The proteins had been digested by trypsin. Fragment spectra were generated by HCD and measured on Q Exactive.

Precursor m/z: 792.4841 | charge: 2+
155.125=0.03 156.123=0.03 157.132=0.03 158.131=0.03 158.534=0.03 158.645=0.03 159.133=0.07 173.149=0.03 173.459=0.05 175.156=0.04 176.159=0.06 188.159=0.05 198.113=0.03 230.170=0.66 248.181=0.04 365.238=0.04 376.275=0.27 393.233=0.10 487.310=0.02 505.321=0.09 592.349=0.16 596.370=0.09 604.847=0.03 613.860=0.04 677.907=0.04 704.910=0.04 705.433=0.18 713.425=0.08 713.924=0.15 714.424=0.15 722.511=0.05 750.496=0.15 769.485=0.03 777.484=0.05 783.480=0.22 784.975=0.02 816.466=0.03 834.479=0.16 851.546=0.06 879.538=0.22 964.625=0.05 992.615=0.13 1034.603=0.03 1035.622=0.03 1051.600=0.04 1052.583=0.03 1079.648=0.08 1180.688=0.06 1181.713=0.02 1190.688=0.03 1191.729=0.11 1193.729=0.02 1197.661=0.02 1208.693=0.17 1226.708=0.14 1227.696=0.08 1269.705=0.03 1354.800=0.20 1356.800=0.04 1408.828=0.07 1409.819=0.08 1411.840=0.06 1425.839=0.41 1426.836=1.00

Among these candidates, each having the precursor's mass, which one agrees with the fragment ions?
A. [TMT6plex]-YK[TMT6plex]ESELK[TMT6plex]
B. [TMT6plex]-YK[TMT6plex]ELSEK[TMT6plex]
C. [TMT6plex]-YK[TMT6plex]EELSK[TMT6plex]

Selected: B, [TMT6plex]-YK[TMT6plex]ELSEK[TMT6plex]. Matches among the b and y ions: 10 for A, 14 for B and 10 for C.

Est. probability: 0.98
Peak assignments: cleaved tag 230.17; a(1) 365.24; y(1) 376.28; b(1) 393.23; y(2)-H2O 487.31; y(2) 505.32; y(3) 592.35; y(6)^2+ 596.37; b(6)^2+ 604.85; y(4) 705.43; b(2) 750.50; prec-H2O^2+ 783.48; y(5)-H2O 816.47; y(5) 834.48; a(3) 851.55; b(3) 879.54; a(4) 964.63; b(4) 992.62; b(5) 1079.65; a(6) 1180.69; b(6)-H2O 1190.69; y(6) 1191.73; b(6) 1208.69